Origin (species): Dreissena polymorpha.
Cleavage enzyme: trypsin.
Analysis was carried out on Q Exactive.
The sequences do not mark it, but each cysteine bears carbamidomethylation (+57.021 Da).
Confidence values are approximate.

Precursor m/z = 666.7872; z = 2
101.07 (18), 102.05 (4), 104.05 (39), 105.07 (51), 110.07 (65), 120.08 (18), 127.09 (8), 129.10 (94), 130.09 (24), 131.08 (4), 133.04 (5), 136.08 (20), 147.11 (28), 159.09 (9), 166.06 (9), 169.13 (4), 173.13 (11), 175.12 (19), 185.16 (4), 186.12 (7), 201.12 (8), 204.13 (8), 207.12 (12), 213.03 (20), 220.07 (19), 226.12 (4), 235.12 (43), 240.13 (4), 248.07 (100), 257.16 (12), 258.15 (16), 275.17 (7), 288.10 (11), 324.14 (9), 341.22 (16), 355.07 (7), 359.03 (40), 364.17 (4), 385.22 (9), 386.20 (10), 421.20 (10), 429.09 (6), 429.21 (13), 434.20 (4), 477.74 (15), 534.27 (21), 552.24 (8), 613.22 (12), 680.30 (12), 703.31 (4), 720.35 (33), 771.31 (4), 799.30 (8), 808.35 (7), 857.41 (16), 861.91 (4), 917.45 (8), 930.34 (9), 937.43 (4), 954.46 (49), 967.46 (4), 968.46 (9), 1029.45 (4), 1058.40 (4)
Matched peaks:
immonium Q: 101.07
immonium M: 104.05
immonium H: 110.07
y1-H2O: 129.10
y1-NH3: 130.09
immonium C(cam): 133.04
y1: 147.11
immonium W: 159.09
internal PH-CO: 207.12
a2: 220.07
internal PH: 235.12
b2: 248.07
y2-H2O: 257.16
y2-NH3: 258.15
y2: 275.17
internal HW: 324.14
y3-H2O: 385.22
y3-NH3: 386.20
internal PHW: 421.20
y6++: 429.21
y7++: 477.74
y4: 534.27
internal MPHW: 552.24
b5: 613.22
internal PHWMQ: 680.30
y5: 720.35
a6: 771.31
b6: 799.30
internal PHWMQQ: 808.35
y6: 857.41
b7: 930.34
y7-NH3: 937.43
y7: 954.46
b8: 1058.40
ID: SCMPHWMQQK [very high]
Formula: C56H85N17O15S3
Calculated monoisotopic mass: 1331.5573 Da
Mass error: +1.9 ppm
Bonds covered: 8 of 9
Organism: Dreissena polymorpha
Stretches of unproven order: S1-C2